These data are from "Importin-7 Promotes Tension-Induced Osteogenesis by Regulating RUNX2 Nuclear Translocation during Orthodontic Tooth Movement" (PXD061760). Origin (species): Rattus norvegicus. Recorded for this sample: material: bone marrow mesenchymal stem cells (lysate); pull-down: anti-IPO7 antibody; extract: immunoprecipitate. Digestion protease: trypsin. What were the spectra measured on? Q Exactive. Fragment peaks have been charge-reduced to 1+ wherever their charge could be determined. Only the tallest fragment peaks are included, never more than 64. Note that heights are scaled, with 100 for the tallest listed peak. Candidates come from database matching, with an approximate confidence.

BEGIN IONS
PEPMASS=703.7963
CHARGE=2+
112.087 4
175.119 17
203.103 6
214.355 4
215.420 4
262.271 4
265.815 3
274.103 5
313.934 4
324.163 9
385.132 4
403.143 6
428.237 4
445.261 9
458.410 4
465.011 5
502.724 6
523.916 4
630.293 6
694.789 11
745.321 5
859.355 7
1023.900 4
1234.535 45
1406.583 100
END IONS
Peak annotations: 175.119 is y1 +R; 445.261 is y3 +NR; 502.724 is y8^2; 1234.535 is y10 +TE; 274.103 is b3 +GDT; 403.143 is b4 +E; 428.237 is y3-17; 630.293 is y5-17; 745.321 is y6-17; 859.355 is y7-17; 385.132 is b4-18; 694.789 is prec-18^2; 1406.583 is prec; 112.087 is R-17 immonium
First choice: GDTEQNDSDNRR
How sure: 0.90
Mods: none | Theoretical neutral mass: 1405.5818 Da | Precursor mass error: -2.7 ppm | Bonds covered: 5 of 11 | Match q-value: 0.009 | Taxon: Rattus norvegicus | Precursor neutral mass: 1405.578 Da | Order not shown by the fragments: G1-D2, Q5-D9, N10-R11